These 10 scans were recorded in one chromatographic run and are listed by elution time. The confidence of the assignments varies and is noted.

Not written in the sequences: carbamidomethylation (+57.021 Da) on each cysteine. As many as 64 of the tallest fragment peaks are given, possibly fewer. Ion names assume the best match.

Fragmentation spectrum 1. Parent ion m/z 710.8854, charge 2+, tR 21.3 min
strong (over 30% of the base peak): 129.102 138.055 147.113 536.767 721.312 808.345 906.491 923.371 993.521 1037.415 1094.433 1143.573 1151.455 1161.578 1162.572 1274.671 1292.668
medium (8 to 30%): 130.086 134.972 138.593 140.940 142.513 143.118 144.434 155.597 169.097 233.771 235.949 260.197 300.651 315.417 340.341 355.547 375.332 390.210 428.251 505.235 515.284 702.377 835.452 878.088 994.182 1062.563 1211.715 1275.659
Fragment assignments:
| m/z | ion |
|---|---|
| 129.102 | y1-H2O+ |
| 130.086 | y1-NH3+ |
| 147.113 | y1+ |
| 169.097 | b2-NH3+ |
| 260.197 | y2+ |
| 428.251 | b4+ |
| 515.284 | b5+ |
| 536.767 | b11-H2O++ |
| 702.377 | precursor-NH3++ |
| 835.452 | y8+ |
| 906.491 | y9+ |
| 993.521 | y10+ |
| 1143.573 | b12-H2O+ |
| 1161.578 | b12+ |
| 1162.572 | b12+ 13C |
| 1274.671 | b13+ |
| 1292.668 | y13+ |
Possible sequences:
1. KGELSATSTNTAIK (probable)

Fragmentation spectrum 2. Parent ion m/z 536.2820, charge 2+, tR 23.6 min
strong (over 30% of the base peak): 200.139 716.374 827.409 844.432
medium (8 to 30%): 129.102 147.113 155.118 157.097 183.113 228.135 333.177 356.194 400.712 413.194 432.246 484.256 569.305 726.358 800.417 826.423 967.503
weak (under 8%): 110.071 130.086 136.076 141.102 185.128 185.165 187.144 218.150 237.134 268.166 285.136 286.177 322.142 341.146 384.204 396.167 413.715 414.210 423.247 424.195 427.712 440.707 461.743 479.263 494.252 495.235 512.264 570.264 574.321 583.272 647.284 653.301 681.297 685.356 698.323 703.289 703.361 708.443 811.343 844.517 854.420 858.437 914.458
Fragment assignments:
| m/z | ion |
|---|---|
| 110.071 | immonium H |
| 129.102 | y1-H2O+ |
| 130.086 | y1-NH3+ |
| 147.113 | y1+ |
| 200.139 | a2+ |
| 228.135 | b2+ |
| 237.134 | int(HV) |
| 285.136 | int(FH) |
| 333.177 | y3+ |
| 356.194 | b3+ |
| 384.204 | int(FHV) |
| 413.194 | int(QFH) |
| 413.715 | y7-H2O++ |
| 414.210 | y7-NH3++ |
| 432.246 | y4+ |
| 479.263 | y8++ |
| 512.264 | int(QFHV) |
| 569.305 | y5+ |
| 716.374 | y6+ |
| 826.423 | y7-H2O+ |
| 827.409 | y7-NH3+ |
| 844.432 | y7+ |
Possible sequences:
1. NIQFHVGEK (confident)
Likely also present: GVNPENLEAK (2+, m/z 535.78): b2+ 157.097, y2+ 218.150, y5+ 574.321, y6+ 703.361, y7+ 800.417, y8+ 914.458

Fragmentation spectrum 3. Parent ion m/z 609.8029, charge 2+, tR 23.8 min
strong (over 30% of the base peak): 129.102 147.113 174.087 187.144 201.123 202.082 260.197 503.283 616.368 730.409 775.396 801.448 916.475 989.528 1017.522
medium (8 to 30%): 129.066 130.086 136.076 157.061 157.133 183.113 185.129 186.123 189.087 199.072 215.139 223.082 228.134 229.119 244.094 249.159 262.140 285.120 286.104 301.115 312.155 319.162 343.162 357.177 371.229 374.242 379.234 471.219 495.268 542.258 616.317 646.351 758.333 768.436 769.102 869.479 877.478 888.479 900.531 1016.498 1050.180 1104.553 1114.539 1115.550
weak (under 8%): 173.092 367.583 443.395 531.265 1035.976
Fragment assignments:
| m/z | ion |
|---|---|
| 129.102 | y1-H2O+ |
| 130.086 | y1-NH3+ |
| 147.113 | y1+ |
| 174.087 | a2+ |
| 189.087 | int(ST) |
| 202.082 | b2+ |
| 228.134 | int(NL) |
| 244.094 | int(NE) |
| 260.197 | y2+ |
| 285.120 | b3-H2O+ |
| 286.104 | b3-NH3+ |
| 301.115 | int(DAN) |
| 357.177 | int(LNE) |
| 371.229 | y3-H2O+ |
| 471.219 | int(NLNE) |
| 503.283 | y4+ |
| 616.368 | y5+ |
| 730.409 | y6+ |
| 801.448 | y7+ |
| 916.475 | y8+ |
| 1017.522 | y9+ |
| 1104.553 | y10+ |
Possible sequences:
1. NSTDANLNEIK (confident)

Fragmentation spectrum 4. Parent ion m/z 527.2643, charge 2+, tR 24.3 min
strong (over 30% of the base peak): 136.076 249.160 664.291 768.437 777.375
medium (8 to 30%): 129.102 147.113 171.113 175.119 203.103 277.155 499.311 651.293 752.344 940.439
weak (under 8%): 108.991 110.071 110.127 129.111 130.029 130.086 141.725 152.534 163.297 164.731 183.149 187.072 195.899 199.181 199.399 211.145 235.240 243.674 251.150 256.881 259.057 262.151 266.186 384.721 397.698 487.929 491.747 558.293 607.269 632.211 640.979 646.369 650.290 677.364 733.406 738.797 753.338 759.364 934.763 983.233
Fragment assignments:
| m/z | ion |
|---|---|
| 136.076 | immonium Y |
| 171.113 | int(LG) |
| 175.119 | y1+ |
| 249.160 | a2+ |
| 262.151 | y2+ |
| 277.155 | b2+ |
| 607.269 | y5+ |
| 664.291 | y6+ |
| 759.364 | y7-H2O+ |
| 777.375 | y7+ |
| 940.439 | y8+ |
Possible sequences:
1. IYLGSEESR (confident)

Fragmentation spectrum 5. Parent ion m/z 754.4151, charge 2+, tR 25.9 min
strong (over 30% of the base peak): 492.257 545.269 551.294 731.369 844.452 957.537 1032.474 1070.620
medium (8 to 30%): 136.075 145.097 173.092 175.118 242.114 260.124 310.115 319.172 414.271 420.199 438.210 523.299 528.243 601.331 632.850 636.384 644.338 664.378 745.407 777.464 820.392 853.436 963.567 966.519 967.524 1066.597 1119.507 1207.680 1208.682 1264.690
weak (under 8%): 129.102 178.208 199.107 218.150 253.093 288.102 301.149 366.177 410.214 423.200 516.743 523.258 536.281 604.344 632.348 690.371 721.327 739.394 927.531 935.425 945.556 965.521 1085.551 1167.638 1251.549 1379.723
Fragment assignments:
| m/z | ion |
|---|---|
| 175.118 | y1+ |
| 253.093 | int(DH) |
| 301.149 | b3+ |
| 310.115 | int(GDH) |
| 319.172 | y3+ |
| 366.177 | int(DHI) |
| 410.214 | a4+ |
| 420.199 | b4-H2O+ |
| 423.200 | int(GDHI) |
| 438.210 | b4+ |
| 523.299 | a5+ |
| 528.243 | y5-NH3+ |
| 545.269 | y5+ |
| 551.294 | b5+ |
| 604.344 | y11++ |
| 636.384 | a6+ |
| 644.338 | y6+ |
| 664.378 | b6+ |
| 690.371 | y13++ |
| 731.369 | y7+ |
| 745.407 | precursor-H2O++ |
| 777.464 | b7+ |
| 844.452 | y8+ |
| 945.556 | b9-H2O+ |
| 957.537 | y9+ |
| 963.567 | b9+ |
| 1070.620 | y10+ |
| 1207.680 | y11+ |
| 1208.682 | y11+ 13C |
| 1379.723 | y13+ |
Possible sequences:
1. KGDHILLSVPESGR (confident)

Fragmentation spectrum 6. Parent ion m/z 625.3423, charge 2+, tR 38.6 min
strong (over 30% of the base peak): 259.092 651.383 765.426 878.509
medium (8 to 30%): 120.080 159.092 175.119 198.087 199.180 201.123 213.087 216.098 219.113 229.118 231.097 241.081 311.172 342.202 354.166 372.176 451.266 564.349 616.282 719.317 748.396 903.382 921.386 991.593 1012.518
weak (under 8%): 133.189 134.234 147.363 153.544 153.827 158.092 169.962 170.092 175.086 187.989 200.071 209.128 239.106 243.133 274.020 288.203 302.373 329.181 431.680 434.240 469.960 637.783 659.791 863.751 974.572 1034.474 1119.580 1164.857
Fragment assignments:
| m/z | ion |
|---|---|
| 158.092 | y1-NH3+ |
| 175.119 | y1+ |
| 201.123 | int(SL) |
| 231.097 | a2+ |
| 241.081 | b2-H2O+ |
| 243.133 | int(EL) |
| 259.092 | b2+ |
| 288.203 | y2+ |
| 354.166 | b3-H2O+ |
| 372.176 | b3+ |
| 434.240 | y3-NH3+ |
| 451.266 | y3+ |
| 564.349 | y4+ |
| 651.383 | y5+ |
| 748.396 | y6-NH3+ |
| 765.426 | y6+ |
| 878.509 | y7+ |
| 974.572 | y8-NH3+ |
| 991.593 | y8+ |
Possible sequences:
1. EELLNSLYIR (confident)

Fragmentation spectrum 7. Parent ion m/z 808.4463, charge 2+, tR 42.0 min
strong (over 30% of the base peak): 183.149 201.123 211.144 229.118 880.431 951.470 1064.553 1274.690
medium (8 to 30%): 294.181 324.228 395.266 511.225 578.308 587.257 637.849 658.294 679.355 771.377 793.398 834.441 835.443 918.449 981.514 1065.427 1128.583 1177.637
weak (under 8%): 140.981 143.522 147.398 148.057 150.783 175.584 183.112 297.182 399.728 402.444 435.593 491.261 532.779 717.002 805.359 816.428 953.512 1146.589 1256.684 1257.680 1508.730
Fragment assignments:
| m/z | ion |
|---|---|
| 183.149 | int(IP-CO) |
| 201.123 | a2+ |
| 211.144 | int(IP) |
| 229.118 | b2+ |
| 294.181 | y2+ |
| 324.228 | int(IIP) |
| 395.266 | int(PIIA) |
| 532.779 | y9++ |
| 578.308 | y4+ |
| 637.849 | y11++ |
| 679.355 | y5+ |
| 793.398 | y6+ |
| 880.431 | y7+ |
| 951.470 | y8+ |
| 1064.553 | y9+ |
| 1177.637 | y10+ |
| 1256.684 | y11-H2O+ |
| 1257.680 | y11-H2O+ 13C |
| 1274.690 | y11+ |
Possible sequences:
1. DIIPIIASNTHFFK (confident)

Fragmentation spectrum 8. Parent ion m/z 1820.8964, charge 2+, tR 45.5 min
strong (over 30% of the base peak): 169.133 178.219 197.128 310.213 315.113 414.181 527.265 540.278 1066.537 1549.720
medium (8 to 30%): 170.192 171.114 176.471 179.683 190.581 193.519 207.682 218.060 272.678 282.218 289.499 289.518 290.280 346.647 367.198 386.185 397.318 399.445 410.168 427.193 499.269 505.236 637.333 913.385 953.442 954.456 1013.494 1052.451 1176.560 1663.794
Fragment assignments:
| m/z | ion |
|---|---|
| 218.060 | b2+ |
| 310.213 | int(PVI) |
| 315.113 | b3+ |
| 367.198 | y3+ |
| 386.185 | a4+ |
| 414.181 | b4+ |
| 427.193 | int(PGSAN) |
| 499.269 | a5+ |
| 527.265 | b5+ |
| 540.278 | int(PGSANI) |
| 637.333 | y6+ |
| 1013.494 | y10+ |
| 1066.537 | b11+ |
| 1176.560 | y11+ |
| 1549.720 | y14+ |
| 1663.794 | b17-NH3+ |
Possible sequences:
1. GCPVIPGSANIPETVTSGQIIPFEYSTTSNGVGYK (probable)

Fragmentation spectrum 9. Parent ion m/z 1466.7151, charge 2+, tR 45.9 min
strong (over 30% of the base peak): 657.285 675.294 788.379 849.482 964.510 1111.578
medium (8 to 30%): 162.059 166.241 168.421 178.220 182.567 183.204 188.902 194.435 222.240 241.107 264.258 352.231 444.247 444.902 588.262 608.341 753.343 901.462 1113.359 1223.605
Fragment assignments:
| m/z | ion |
|---|---|
| 444.247 | y4-NH3+ |
| 608.341 | y5+ |
| 657.285 | b7-H2O+ |
| 675.294 | b7+ |
| 788.379 | b8+ |
| 849.482 | y7+ |
| 901.462 | b9+ |
| 964.510 | y8+ |
| 1111.578 | y9+ |
| 1223.605 | y10-NH3+ |
Possible sequences:
1. ISDTGSNILIDNYNTAEFDLQFNSIK (probable)

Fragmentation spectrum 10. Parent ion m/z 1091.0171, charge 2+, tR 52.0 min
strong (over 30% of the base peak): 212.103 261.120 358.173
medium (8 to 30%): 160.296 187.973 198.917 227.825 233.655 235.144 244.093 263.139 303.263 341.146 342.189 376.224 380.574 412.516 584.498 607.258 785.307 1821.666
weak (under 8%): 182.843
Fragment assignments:
| m/z | ion |
|---|---|
| 212.103 | int(PN) |
| 235.144 | a2+ |
| 244.093 | y2-NH3+ |
| 261.120 | y2+ |
| 263.139 | b2+ |
| 341.146 | y3-NH3+ |
| 358.173 | y3+ |
| 376.224 | b3+ |
Possible sequences:
1. YVIYFNDLDGSYLM[Oxidation]IPNQ (possible)

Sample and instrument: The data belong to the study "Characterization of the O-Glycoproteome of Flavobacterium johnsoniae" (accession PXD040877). Organism: Flavobacterium johnsoniae UW101. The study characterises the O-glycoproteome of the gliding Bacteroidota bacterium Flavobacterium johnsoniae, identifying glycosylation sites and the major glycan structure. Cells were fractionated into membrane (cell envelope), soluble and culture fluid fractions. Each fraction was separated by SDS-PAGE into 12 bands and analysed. Sample details: strain: UW101; extract: SDS-PAGE gel bands, trypsin digest. Proteins were digested with trypsin. The instrument in this experiment was Orbitrap Fusion Lumos.